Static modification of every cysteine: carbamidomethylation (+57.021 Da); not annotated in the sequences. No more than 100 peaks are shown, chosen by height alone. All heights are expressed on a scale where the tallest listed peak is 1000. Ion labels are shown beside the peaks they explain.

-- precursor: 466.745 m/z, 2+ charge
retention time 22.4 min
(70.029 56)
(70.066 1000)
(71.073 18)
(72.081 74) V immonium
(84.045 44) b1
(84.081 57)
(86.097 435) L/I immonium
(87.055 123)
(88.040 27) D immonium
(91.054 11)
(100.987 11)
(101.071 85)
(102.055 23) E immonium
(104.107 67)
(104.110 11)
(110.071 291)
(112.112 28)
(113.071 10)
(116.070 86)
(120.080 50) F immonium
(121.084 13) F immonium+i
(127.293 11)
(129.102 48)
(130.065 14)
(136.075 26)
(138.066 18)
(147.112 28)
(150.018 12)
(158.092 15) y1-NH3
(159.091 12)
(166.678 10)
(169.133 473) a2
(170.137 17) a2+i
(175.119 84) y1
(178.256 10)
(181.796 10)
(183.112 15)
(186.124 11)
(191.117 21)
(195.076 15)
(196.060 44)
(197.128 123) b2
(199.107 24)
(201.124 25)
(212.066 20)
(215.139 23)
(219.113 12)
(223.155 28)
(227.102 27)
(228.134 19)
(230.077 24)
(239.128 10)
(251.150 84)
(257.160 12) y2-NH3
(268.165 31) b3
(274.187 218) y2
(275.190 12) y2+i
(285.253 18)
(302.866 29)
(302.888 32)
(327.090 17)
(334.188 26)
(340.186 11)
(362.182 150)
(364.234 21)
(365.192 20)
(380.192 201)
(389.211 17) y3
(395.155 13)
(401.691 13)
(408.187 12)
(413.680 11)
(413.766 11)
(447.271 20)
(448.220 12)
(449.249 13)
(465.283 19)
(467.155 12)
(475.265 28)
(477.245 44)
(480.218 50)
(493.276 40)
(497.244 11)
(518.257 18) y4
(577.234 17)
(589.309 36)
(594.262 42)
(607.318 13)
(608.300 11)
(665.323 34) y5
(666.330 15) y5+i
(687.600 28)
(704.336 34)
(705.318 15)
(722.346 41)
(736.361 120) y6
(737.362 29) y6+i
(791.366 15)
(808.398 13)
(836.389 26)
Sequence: [Delta:H(2)C(2)]-GIAFEDVR [85%]; something unlisted [15%]
Monoisotopic mass: 931.4763 Da
Matched intensity: 34%
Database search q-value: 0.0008
Taxon: Mus musculus
Neutral mass: 931.475 Da

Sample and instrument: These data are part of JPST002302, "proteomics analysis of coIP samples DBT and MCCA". The biological material was derived from Mus musculus. Conditions of this sample: genotype: wild type; treatment: IgG control pull-down. Digestion protease: trypsin. The spectra come from Q Exactive, and fragmentation was by HCD.